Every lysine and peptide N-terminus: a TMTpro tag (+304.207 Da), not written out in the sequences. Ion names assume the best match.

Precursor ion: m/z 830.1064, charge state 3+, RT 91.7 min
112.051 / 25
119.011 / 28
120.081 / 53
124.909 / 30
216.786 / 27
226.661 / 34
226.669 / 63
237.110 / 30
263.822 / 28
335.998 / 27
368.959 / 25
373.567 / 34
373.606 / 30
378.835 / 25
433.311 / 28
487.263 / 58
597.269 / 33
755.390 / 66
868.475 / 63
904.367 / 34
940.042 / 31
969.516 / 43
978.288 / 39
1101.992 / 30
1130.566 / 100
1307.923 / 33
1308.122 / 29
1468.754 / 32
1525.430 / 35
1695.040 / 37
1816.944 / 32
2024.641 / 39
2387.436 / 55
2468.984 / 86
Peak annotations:
  487.263 y5
  755.390 b4
  868.475 b5
  1130.566 b7
  969.516 y11-CH4SO
  1816.944 y18-H2O
  120.081 imm(F)
Proposed sequence: YADTLFDILVAGSM(ox)LAPGGTR
Est. probability: 60%
Precursor neutral mass: 2487.297 Da

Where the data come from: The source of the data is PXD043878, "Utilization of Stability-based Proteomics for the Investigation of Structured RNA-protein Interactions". Sample source (organism): Homo sapiens. Recorded for this sample: strain: LNCaP; material: nuclear lysate. Cleavage enzyme: trypsin. Tandem mass spectra were obtained on Orbitrap Exploris 480 by means of HCD fragmentation.